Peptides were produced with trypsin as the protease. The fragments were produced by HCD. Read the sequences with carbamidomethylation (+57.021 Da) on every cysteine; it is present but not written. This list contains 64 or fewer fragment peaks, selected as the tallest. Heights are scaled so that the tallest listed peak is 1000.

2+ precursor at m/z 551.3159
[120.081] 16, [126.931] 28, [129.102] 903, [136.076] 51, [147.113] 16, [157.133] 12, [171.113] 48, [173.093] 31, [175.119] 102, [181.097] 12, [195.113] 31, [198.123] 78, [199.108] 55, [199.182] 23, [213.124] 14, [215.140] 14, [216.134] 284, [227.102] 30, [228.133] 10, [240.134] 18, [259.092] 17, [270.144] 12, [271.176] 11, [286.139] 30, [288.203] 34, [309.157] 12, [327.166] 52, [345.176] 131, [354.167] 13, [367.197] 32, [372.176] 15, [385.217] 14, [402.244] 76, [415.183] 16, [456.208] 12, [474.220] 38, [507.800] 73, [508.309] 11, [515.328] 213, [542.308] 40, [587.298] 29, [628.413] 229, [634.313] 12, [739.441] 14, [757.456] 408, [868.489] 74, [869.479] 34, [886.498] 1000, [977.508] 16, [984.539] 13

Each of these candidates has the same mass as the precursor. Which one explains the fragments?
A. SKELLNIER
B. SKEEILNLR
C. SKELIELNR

B
Looking at matched b and y ions, we get 6 for A, 12 for B and 7 for C.

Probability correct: 0.99
What each peak is: 175.12 = y1 | 198.12 = b2-H2O | 199.11 = b2-NH3 | 216.13 = b2 | 228.13 = internal LN | 259.09 = internal EE | 271.18 = y2-NH3 | 288.20 = y2 | 327.17 = b3-H2O | 345.18 = b3 | 354.17 = internal EEI-H2O | 372.18 = internal EEI | 385.22 = y3-NH3 | 402.24 = y3 | 456.21 = b4-H2O | 474.22 = b4 | 507.80 = y8²⁺ | 515.33 = y4 | 542.31 = prec-H2O²⁺ | 587.30 = b5 | 628.41 = y5 | 739.44 = y6-H2O | 757.46 = y6 | 868.49 = y7-H2O | 869.48 = y7-NH3 | 886.50 = y7